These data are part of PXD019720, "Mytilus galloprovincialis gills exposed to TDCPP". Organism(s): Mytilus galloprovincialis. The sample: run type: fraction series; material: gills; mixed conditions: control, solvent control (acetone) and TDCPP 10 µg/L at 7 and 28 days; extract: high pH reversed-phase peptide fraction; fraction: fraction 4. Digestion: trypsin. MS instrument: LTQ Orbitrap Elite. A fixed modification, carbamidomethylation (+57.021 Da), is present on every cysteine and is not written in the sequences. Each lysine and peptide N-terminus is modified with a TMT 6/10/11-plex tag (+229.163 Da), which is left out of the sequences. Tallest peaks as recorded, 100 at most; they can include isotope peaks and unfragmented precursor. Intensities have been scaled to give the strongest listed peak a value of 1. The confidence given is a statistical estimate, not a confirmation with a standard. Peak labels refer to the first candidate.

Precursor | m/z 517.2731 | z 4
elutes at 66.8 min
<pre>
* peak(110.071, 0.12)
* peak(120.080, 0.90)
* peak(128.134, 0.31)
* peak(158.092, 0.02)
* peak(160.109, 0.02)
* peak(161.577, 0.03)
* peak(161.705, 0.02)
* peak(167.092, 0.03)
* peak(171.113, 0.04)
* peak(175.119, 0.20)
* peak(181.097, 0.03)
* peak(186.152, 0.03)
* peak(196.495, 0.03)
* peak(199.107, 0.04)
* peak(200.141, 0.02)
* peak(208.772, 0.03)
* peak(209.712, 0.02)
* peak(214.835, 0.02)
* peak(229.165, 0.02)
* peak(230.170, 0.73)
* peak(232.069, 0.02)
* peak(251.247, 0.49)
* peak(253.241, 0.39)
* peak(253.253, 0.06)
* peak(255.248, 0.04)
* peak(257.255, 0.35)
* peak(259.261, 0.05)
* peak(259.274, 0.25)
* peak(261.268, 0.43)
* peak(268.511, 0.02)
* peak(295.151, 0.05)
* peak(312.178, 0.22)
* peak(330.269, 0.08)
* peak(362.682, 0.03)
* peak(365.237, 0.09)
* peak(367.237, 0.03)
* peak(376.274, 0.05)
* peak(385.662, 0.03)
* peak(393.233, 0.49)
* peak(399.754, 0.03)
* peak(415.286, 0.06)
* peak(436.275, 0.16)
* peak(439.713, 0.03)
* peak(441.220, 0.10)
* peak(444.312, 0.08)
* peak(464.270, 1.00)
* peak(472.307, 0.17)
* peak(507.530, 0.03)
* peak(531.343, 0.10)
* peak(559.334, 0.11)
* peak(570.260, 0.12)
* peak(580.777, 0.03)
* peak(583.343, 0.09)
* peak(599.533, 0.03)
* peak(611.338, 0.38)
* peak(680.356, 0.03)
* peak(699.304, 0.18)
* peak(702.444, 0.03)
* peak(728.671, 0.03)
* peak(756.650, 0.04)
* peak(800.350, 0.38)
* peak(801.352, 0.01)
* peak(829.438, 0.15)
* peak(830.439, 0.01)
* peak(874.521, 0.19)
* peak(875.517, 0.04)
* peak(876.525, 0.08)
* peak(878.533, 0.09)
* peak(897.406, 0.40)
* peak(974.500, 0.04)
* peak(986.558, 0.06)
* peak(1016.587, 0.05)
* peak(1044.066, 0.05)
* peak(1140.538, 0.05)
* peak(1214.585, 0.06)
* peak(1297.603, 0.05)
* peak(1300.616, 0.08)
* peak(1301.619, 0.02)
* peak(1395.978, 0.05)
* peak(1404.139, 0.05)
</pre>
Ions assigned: y1 = 175.119 | y2 = 312.178 | y3 = 441.220 | y4 = 570.260 | y5 = 699.304 | y6 = 800.350 | y7 = 897.406 | b1 = 393.233 | b2 = 464.270 | b3 = 611.338 | y1-NH3 = 158.092 | y2-NH3 = 295.151 | b4-H2O = 680.356 | a1 = 365.237 | a2 = 436.275 | a3 = 583.343 | int(PT-CO) = 171.113 | int(PT-H2O) = 181.097 | int(PT) = 199.107 | int(GK) = 415.286 | int(GGK) = 472.307 | imm H = 110.071 | imm F = 120.080 | whole tag = 230.170 | tag reporter = 128.134 | y6 isotope = 801.352
Ranking:
#1 YAFSGGKPTEEEHR, probability 99%
Mods: only the fixed ones | Theoretical neutral mass: 2065.0634 Da | Precursor mass error: -0.1 ppm | Matched intensity: 60% | Cleavages seen: 10 of 13